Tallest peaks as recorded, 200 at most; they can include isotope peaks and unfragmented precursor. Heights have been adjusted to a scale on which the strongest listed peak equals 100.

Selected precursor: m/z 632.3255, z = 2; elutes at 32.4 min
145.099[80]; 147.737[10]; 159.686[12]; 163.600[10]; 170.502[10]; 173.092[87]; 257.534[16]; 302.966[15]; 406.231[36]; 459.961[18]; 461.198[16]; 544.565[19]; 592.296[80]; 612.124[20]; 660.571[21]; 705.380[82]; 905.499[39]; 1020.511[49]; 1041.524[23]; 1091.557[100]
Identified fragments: 145.099 a2+ | 173.092 b2+ | 406.231 y4+ | 592.296 y6+ | 705.380 y7+ | 905.499 y9+ | 1091.557 y11+
Best candidate: TAADSLLGETSAK
Match confidence: near certain, 99%
Alternatives: none found
Mods: none
Molecular formula: C52H90N14O22
Precursor mass error: +0.8 ppm
Share of listed intensity explained: 68%
Cleavages seen: 5 of 12
From protein: Probable nucleolar protein 5-2 (NOP5-2, Q9MAB3)
Protein positions: 438-450
Protein's organism: Arabidopsis thaliana
Neutral mass: 1262.636 Da
Specificity: one end was not made by the enzyme
Stretches of unproven order: T1-A2, A3-D4, S5-L6, G8-E9, T10-K13

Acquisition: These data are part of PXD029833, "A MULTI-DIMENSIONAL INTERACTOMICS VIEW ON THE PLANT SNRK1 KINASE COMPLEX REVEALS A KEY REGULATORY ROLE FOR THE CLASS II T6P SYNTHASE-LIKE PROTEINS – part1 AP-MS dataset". Sampled organism(s): Arabidopsis thaliana. enzyme=trypsin.